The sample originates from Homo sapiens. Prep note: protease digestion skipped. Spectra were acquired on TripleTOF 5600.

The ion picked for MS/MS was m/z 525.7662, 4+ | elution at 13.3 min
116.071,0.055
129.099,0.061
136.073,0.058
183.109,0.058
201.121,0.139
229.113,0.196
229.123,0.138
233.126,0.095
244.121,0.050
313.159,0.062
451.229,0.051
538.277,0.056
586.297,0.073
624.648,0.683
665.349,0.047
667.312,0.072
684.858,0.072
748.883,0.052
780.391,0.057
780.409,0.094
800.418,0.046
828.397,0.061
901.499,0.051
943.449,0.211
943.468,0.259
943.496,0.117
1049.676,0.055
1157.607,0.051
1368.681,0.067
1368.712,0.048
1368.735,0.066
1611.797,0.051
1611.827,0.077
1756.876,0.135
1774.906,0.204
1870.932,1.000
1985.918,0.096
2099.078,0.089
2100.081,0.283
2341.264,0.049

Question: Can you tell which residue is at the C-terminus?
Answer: Proline, written P.

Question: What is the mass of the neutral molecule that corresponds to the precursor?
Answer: 2099.036 Da, obtained as 4 × (m/z − 1.00728).

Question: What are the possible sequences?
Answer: IDPYDKPNTIYIERHEP [very high]

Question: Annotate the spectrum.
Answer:
m/z 116.071: y1
m/z 136.073: immonium Y
m/z 201.121: a2
m/z 229.123: b2
m/z 538.277: y4
m/z 624.648: y15³⁺
m/z 667.312: y5
m/z 684.858: y11²⁺
m/z 748.883: y12²⁺
m/z 780.391: y6
m/z 943.449: b8
m/z 943.468: y7
m/z 1157.607: b10
m/z 1368.681: y11
m/z 1611.827: y13
m/z 1756.876: y14-H2O
m/z 1774.906: y14

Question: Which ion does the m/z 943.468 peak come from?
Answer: The signal at m/z 943.468 corresponds to y7, namely the last 7 residues (YIERHEP), charge 1+.

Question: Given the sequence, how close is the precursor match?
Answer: The calculated value is m/z 525.7654, and the resulting error is +1.6 ppm.